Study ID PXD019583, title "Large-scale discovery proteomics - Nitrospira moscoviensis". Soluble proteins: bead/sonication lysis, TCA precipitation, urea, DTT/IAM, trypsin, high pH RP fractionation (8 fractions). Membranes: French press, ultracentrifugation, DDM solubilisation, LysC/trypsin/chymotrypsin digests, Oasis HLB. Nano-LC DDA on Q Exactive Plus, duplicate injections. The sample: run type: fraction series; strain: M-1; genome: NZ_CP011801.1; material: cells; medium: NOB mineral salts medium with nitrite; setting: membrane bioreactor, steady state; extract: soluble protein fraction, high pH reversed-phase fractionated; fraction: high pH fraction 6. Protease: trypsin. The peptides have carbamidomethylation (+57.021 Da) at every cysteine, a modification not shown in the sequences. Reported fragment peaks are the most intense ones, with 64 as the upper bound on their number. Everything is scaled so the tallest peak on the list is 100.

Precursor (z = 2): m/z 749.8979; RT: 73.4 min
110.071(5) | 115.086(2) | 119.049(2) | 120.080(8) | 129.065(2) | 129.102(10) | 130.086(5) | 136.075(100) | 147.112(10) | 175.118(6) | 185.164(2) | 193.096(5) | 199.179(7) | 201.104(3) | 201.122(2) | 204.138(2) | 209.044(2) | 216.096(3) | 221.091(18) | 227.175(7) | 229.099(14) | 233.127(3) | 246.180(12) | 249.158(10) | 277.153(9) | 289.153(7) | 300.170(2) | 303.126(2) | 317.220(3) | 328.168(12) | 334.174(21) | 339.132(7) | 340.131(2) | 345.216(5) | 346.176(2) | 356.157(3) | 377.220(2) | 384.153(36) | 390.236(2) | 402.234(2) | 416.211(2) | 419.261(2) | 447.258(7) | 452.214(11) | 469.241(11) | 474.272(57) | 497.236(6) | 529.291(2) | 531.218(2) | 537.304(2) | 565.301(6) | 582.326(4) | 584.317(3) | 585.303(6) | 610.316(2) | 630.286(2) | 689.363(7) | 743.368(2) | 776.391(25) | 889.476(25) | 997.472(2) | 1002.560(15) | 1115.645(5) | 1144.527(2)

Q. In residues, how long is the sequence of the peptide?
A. 13 amino acid residues.

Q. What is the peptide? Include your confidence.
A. YGYLLLSSQPMVK, probability 0.99

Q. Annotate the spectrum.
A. y1-H2O at 129.102, y1-NH3 at 130.086, Y immonium at 136.075, y1 at 147.112, a2 at 193.096, internal LL-CO at 199.179, internal PM-CO at 201.104, internal LS at 201.122, internal SQ at 216.096, b2 at 221.091, internal LL at 227.175, internal PM at 229.099, y2 at 246.180, internal YL-CO at 249.158, internal YL at 277.153, internal SSQ at 303.126, internal PMV at 328.168, internal GYL at 334.174, a3 at 356.157, y3 at 377.220, b3 at 384.153, internal YLL at 390.236, internal LSSQ at 416.211, internal GYLL at 447.258, a4 at 469.241, y4 at 474.272, b4 at 497.236, a5 at 582.326, y5-NH3 at 585.303, b5 at 610.316, y6 at 689.363, y7 at 776.391, y8 at 889.476, y9 at 1002.560, y10 at 1115.645

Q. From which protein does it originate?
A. Putative Glycosyl transferase, family 39 (NITMOv2_4436, A0A0K2GIN5), residues 546 to 558.